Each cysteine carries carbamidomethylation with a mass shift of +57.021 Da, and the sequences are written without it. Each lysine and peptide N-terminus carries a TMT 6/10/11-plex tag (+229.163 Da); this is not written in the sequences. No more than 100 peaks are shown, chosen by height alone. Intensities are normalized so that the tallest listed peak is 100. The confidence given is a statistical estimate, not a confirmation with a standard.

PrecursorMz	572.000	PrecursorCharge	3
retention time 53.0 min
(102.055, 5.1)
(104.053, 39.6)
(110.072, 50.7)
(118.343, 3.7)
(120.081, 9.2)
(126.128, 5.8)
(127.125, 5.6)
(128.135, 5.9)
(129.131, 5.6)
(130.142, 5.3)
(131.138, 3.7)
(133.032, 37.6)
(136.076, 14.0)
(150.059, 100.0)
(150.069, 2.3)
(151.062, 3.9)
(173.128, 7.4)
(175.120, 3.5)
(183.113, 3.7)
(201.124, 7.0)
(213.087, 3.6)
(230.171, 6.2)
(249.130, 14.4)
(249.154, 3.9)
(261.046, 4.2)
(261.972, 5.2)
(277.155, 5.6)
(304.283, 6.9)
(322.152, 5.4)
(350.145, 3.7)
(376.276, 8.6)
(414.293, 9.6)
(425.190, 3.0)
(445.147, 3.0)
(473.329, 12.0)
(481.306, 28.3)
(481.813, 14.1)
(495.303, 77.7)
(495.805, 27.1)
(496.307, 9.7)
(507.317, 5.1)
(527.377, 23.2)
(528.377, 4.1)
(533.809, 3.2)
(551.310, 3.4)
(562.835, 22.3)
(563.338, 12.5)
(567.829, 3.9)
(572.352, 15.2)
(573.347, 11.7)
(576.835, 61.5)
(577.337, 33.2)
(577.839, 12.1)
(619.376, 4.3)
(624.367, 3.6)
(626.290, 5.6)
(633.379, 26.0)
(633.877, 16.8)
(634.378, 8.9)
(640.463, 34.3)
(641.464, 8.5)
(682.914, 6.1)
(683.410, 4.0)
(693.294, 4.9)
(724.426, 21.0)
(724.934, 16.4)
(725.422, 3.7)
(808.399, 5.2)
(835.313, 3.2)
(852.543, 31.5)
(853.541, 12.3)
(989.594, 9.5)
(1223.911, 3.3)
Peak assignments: 150.059: y1; 249.130: y2; 414.293: b2; 527.377: b3; 640.463: b4; 852.543: b6; 989.594: b7; 495.303: b7++; 576.835: b8++; 633.379: b9++; 682.914: b10++; 567.829: b8-H2O++; 624.367: b9-H2O++; 724.426: b11-H2O++; 173.128: int(VT-CO); 183.113: int(VT-H2O); 201.124: int(VT); 213.087: int(PD); 277.155: int(YL); 350.145: int(PDH); 104.053: immonium M; 110.072: immonium H; 136.076: immonium Y; 230.171: whole tag; 126.128: reporter; 127.125: reporter; 128.135: reporter; 129.131: reporter; 130.142: reporter; 131.138: reporter; 151.062: y1 13C; 495.805: b7++ 13C; 496.307: b7++ 13C2; 528.377: b3 13C; 577.337: b8++ 13C; 577.839: b8++ 13C2; 633.877: b9++ 13C; 634.378: b9++ 13C2; 641.464: b4 13C; 683.410: b10++ 13C; 853.541: b6 13C
Candidates, best first:
1. ALLLPDHYLVTVM (prob. 99%)
Modified residues: only the fixed ones; Formula: C78[13C]4H133N16[15N]O20S; Monoisotopic mass: 1712.9738 Da; Matched intensity: 73%; From protein: Staphylococcal nuclease domain-containing protein 1 (Snd1, Q66X93); Residues whose order the peaks leave open: A1-L2, P5-D6

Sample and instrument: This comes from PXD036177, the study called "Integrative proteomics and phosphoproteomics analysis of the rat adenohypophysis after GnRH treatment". Source species: Rattus norvegicus. Sample details: material: adenohypophysis; multiplexed conditions: negative control and GnRH (gonadorelin) treated. The enzyme used for digestion was trypsin. Precursors were fragmented using HCD; instrument: Q Exactive HF.